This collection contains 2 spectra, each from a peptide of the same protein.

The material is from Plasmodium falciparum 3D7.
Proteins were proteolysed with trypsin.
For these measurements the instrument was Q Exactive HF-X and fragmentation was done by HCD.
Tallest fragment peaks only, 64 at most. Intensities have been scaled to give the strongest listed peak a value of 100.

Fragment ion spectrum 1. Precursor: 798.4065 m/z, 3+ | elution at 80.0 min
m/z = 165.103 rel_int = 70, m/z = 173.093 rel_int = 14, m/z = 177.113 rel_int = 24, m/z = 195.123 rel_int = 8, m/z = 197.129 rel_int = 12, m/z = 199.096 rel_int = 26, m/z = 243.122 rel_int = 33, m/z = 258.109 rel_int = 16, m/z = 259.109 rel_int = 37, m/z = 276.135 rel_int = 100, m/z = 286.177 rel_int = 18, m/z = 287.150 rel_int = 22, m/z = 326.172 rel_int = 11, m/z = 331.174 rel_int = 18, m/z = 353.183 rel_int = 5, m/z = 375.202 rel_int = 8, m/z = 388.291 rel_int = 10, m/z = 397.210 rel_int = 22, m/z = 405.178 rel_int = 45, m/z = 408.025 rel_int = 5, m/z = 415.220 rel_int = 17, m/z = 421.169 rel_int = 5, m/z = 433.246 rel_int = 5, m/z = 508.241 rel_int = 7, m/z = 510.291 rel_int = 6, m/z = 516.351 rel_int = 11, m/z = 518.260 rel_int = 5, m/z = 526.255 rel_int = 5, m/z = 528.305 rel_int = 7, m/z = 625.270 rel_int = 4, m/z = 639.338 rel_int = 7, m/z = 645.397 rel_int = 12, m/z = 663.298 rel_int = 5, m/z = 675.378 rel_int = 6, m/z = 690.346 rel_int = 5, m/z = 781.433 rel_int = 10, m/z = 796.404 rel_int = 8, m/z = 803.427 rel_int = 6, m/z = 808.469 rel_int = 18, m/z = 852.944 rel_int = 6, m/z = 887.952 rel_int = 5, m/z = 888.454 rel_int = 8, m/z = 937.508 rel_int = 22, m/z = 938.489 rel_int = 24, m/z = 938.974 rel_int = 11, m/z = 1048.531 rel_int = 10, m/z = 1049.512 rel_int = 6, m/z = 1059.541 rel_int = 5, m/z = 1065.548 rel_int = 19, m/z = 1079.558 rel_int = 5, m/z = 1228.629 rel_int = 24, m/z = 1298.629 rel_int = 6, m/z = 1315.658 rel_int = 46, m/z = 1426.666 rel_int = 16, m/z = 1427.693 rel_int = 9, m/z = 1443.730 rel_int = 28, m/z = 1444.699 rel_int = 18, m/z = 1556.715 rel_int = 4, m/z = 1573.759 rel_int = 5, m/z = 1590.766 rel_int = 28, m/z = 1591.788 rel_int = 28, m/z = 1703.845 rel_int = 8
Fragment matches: 388.291 is y3 +LKK; 516.351 is y4 +Q; 645.397 is y5 +E; 808.469 is y6 +Y; 937.508 is y7 +E; 1065.548 is y8 +Q; 1228.629 is y9 +Y; 1315.658 is y10 +S; 1443.730 is y11 +Q; 1590.766 is y12 +F; 1703.845 is y13 +L; 887.952 is y14(2+) +A; 938.489 is y15(2+) +T; 1059.541 is y17(2+) +EI; 276.135 is b2 +FQ; 405.178 is b3 +E; 518.260 is b4 +I; 690.346 is b6 +TA; 803.427 is b7 +L; 1048.531 is y8-17; 1298.629 is y10-17; 1426.666 is y11-17; 1573.759 is y12-17; 259.109 is b2-17; 173.093 is internal-TA; 258.109 is internal-QE; 286.177 is internal-ITA; 415.220 is internal-EITA; 433.246 is internal-TALF; 888.454 is y14(2+)+i
First choice: FQEITALFQSYQEYEQLKK
Confidence in the match: high

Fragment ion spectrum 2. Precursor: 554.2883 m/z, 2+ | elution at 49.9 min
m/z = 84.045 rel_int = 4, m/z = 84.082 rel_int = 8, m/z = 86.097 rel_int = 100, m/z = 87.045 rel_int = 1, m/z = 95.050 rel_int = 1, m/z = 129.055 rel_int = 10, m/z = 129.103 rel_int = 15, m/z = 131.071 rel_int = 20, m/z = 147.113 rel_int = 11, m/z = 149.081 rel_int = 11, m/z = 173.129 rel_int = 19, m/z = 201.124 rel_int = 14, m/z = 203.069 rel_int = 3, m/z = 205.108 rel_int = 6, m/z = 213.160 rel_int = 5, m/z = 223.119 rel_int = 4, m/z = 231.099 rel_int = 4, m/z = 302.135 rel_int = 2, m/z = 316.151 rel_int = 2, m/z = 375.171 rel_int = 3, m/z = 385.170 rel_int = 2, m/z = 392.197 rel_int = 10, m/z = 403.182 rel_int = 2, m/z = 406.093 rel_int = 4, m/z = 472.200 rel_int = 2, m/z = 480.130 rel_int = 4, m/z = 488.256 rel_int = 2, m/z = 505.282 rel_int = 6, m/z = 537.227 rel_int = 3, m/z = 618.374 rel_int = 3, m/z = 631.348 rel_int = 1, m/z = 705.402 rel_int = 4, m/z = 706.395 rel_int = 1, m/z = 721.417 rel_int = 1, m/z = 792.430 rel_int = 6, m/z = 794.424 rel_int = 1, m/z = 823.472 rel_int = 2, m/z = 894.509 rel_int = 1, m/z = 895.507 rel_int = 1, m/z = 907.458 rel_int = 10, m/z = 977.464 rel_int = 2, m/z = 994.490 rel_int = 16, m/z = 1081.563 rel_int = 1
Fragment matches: 147.113 is y1 +K; 392.197 is y3 +NM; 505.282 is y4 +L; 705.402 is y6 +SL; 792.430 is y7 +S; 907.458 is y8 +D; 994.490 is y9 +S; 201.124 is b2 +IS; 316.151 is b3 +D; 403.182 is b4 +S; 129.103 is y1-18; 375.171 is y3-17; 488.256 is y4-17; 977.464 is y9-17; 385.170 is b4-18; 472.200 is b5-18; 173.129 is a2; 84.082 is immonium K-17; 86.097 is immonium L/I
First choice: ISDSSLLNMK
Confidence in the match: high

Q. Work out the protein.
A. Eukaryotic translation initiation factor 3 subunit B (PF3D7_0517700, Q8I3T1).

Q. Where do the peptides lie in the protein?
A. ISDSSLLNMK (83-92), FQEITALFQSYQEYEQLKK (668-686).

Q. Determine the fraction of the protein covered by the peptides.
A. Residues covered: 29; residues in the protein: 716; coverage: 4%.